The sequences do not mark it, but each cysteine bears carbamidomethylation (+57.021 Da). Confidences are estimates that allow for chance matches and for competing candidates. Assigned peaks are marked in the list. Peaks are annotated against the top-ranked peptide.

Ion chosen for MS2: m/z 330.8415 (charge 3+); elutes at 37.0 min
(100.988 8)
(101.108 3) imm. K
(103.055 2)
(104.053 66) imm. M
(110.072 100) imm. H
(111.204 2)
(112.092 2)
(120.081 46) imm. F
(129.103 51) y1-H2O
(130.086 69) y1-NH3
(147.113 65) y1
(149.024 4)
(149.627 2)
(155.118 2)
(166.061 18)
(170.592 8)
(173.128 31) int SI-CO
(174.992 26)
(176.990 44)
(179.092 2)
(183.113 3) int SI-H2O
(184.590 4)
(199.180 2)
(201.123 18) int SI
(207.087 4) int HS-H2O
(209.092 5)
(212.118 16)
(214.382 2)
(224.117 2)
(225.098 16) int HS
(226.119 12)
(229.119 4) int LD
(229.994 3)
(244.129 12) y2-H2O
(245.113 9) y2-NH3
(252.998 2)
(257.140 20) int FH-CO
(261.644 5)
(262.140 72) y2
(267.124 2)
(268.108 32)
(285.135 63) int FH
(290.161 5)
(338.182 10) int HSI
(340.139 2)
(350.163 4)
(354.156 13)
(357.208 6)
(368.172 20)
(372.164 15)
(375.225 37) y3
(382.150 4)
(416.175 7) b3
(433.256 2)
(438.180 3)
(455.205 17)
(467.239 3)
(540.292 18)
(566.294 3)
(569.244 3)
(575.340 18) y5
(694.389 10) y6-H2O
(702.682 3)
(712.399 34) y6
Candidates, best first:
1. MFHSILDK [secure]
Modifications: none
Molecular formula: C45H71N11O12S
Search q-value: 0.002
Protein match: Long-chain-fatty-acid--CoA ligase (TPE_2471, S5ZWY0)
Residues: 325-332
Stretches of unproven order: M1-F2, S4-I5

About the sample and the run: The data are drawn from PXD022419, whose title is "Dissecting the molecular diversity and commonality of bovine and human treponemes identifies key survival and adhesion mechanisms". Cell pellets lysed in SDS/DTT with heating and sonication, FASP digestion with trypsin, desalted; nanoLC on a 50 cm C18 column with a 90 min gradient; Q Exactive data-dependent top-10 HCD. Recorded for this sample: organism: Treponema pedis; material: cell pellet. The peptides come from proteins digested with trypsin. Instrument used: Q Exactive.